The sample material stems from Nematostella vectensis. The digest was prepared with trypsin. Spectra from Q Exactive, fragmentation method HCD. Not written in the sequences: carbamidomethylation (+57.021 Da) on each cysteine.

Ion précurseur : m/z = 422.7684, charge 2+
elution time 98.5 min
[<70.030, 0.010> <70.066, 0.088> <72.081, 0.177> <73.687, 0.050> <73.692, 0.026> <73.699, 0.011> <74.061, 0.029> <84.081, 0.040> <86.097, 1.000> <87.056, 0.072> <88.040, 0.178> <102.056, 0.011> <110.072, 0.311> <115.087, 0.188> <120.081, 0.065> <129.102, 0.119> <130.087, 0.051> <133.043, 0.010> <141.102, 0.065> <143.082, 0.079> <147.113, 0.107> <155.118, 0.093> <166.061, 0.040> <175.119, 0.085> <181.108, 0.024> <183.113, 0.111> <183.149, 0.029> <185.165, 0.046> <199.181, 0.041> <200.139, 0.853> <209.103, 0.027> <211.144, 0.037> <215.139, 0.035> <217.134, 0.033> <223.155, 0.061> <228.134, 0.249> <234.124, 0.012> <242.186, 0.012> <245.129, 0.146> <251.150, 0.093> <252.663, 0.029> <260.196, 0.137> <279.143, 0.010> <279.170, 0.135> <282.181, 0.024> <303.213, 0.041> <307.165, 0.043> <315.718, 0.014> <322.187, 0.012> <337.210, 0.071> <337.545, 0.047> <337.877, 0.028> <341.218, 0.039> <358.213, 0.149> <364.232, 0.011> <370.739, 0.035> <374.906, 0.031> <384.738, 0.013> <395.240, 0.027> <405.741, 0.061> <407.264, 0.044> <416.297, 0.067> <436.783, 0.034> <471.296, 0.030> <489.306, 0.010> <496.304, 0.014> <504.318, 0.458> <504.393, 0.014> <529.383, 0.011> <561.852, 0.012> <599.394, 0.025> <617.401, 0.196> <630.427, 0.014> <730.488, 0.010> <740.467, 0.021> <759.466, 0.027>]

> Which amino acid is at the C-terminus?
Lysine (K).

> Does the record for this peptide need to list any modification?
Nope.

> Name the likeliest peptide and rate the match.
NIIPFLK - confident, 99%

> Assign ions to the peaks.
70.066 is imm. P, 84.081 is imm. K-NH3, 86.097 is imm. L/I, 87.056 is a1+, 120.081 is imm. F, 129.102 is y1-H2O+, 130.087 is y1-NH3+, 147.113 is y1+, 183.149 is IP-CO internal, 200.139 is a2+, 211.144 is IP internal, 217.134 is PF-CO internal, 228.134 is b2+, 242.186 is y2-H2O+, 245.129 is PF internal, 252.663 is y4++, 260.196 is y2+, 341.218 is b3+, 358.213 is IPF internal, 407.264 is y3+, 471.296 is IIPF internal, 504.318 is y4+, 617.401 is y5+, 730.488 is y6+

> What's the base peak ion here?
The m/z 86.097 peak is imm. L/I, meaning the immonium ion of leucine or isoleucine.

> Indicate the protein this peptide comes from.
Palmitoyl-protein thioesterase 1 (NEMVEDRAFT_v1g187212, A7S9F2), residues 260 to 266.